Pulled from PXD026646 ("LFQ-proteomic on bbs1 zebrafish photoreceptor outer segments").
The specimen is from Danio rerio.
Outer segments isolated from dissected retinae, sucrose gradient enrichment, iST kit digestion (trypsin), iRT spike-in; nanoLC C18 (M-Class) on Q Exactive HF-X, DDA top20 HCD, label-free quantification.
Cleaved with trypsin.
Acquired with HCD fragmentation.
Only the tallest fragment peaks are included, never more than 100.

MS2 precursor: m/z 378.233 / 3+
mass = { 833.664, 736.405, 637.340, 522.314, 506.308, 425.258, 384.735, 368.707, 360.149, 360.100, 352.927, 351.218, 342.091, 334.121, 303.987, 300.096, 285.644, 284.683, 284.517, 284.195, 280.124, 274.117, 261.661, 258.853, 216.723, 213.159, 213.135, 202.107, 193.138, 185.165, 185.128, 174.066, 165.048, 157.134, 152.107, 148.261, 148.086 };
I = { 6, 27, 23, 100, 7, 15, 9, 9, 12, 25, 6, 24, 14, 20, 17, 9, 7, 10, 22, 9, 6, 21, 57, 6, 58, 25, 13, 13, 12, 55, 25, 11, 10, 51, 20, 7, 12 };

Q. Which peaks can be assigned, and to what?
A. y4 522.314; y4 2+ 261.661; a2 185.165; internal AI-CO 157.134; y6 736.405; internal AI 185.128; b2 213.159; y5 637.340; y3 425.258; y3 2+ 213.135; y6 2+ 368.707; b3 284.195

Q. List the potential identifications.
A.
1) LVAIVDPHIR | 99%

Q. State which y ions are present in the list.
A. y3, y4, y5 and y6.

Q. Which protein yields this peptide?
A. Uncharacterized protein isoform X1 (ganaba, A0AC58JGY4), residues 461 to 470.

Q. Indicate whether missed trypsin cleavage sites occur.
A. The peptide contains none.